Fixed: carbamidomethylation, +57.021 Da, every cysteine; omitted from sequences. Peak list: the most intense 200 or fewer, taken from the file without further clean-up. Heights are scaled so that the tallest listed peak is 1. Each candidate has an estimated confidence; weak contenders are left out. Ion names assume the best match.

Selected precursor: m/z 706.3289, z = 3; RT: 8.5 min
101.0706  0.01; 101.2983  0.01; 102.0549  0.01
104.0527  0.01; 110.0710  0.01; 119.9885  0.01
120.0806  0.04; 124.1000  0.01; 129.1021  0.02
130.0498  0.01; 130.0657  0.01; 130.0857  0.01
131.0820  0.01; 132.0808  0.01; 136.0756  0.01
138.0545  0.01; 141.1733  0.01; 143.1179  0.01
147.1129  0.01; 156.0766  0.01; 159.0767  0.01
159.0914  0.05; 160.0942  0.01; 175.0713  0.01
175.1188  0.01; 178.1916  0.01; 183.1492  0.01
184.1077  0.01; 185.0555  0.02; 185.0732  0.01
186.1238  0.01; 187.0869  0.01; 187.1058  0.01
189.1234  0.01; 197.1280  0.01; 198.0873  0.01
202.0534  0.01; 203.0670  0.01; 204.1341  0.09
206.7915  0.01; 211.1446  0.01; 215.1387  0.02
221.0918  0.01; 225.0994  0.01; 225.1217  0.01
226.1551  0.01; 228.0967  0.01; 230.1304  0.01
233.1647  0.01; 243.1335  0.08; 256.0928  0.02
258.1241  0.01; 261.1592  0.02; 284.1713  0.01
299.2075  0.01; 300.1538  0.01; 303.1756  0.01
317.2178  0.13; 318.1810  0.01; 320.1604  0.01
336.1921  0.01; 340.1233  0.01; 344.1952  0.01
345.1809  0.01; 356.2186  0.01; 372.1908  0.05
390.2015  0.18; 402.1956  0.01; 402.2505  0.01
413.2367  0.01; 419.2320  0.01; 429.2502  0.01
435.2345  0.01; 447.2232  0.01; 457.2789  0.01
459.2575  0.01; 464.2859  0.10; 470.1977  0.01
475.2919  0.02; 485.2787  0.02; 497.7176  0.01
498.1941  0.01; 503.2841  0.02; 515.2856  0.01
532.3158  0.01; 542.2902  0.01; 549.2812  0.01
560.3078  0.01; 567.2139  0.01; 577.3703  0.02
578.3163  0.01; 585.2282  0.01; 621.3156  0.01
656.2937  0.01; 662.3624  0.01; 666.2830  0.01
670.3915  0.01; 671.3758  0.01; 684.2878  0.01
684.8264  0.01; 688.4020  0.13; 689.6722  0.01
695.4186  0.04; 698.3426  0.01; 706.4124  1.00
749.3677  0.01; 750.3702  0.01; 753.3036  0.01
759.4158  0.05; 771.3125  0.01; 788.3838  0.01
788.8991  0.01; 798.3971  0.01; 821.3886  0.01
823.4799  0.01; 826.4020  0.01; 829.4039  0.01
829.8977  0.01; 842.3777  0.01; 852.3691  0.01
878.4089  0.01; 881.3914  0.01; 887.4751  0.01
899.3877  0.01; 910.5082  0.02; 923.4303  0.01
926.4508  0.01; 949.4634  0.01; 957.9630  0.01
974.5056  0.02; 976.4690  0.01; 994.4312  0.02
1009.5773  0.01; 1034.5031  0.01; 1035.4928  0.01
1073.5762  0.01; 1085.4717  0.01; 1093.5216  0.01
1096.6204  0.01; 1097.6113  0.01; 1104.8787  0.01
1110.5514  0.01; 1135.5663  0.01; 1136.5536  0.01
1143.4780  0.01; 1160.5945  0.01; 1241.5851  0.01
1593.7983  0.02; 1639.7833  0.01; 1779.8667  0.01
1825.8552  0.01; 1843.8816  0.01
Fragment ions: 175.1188 = y(1) +R, 303.1756 = y(2) +Q, 402.2505 = y(3) +V, 549.2812 = y(4) +M(ox), 662.3624 = y(5) +I, 759.4158 = y(6) +P, 887.4751 = y(7) +Q, 974.5056 = y(8) +S, 1073.5762 = y(9) +V, 1160.5945 = y(10) +S, 750.3702 = y(13) 2+ +SDH, 829.4039 = y(15) 2+ +GT, 1843.8816 = y(16) +W, 957.9630 = y(17) 2+ +A, 203.0670 = b(2) +DS, 1143.4780 = b(11), 485.2787 = y(4)-CH4SO, 695.4186 = y(6)-CH4SO, 823.4799 = y(7)-CH4SO, 910.5082 = y(8)-CH4SO, 1009.5773 = y(9)-CH4SO, 698.3426 = y(12)-NH3 2+, 1593.7983 = y(15)-CH4SO, 1639.7833 = y(15)-H2O, 1779.8667 = y(16)-CH4SO, 1825.8552 = y(16)-H2O, 949.4634 = y(17)-NH3 2+, 185.0555 = b(2)-H2O, 256.0928 = b(3)-H2O, 899.3877 = b(17)-NH3 2+, 175.0713 = a(2), 101.0706 = imm Q, 104.0527 = imm M, 110.0710 = imm H, 159.0914 = imm W, 160.0942 = imm W M+1
Peptide: DSAWGTSDHSVSQPIM(ox)VQR
Confidence: confident, 99%
Modified residues: oxidation on M16 | Mass error: +0.2 ppm | Intensity explained: 15% | Cleavages seen: 14 of 18 | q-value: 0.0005 | Precursor neutral mass: 2115.965 Da

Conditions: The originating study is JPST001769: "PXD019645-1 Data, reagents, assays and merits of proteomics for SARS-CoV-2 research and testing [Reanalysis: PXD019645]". Digest: trypsin. Acquired on Orbitrap Fusion Lumos.